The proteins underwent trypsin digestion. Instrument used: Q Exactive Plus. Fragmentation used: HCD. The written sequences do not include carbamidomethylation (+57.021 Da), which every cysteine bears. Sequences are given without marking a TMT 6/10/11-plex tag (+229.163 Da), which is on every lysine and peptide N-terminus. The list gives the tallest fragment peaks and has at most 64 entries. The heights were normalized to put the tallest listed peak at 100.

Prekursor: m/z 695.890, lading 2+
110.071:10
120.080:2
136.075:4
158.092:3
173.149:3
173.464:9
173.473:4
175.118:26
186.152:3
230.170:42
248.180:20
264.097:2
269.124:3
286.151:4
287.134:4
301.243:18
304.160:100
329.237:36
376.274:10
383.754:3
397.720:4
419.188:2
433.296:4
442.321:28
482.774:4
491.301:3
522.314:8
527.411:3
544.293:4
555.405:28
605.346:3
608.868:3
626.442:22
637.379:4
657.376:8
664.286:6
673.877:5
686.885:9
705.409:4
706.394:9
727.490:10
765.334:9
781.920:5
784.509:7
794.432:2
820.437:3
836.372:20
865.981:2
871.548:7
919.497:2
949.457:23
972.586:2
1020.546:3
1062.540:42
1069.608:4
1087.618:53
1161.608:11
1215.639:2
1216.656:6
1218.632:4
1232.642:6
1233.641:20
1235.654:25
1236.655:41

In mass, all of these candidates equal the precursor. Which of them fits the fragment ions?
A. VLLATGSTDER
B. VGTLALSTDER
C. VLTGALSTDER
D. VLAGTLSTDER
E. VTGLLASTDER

Pick A, VLLATGSTDER. Counting the matched b and y ions gives 18 for A, 10 for B, 12 for C, 12 for D and 10 for E.

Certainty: 99%
Ion assignments:
y1-17	158.092
y1	175.118
cleaved tag	230.170
y2-18	286.151
y2-17	287.134
a1	301.243
y2	304.160
b1	329.237
y3	419.188
b2	442.321
a3	527.411
b3	555.405
b4	626.442
y6	664.286
prec-18^2	686.885
b5	727.490
y7	765.334
b6	784.509
y8	836.372
b7	871.548
y9	949.457
b8	972.586
y10	1062.540
b9-18	1069.608
b9	1087.618
b10	1216.656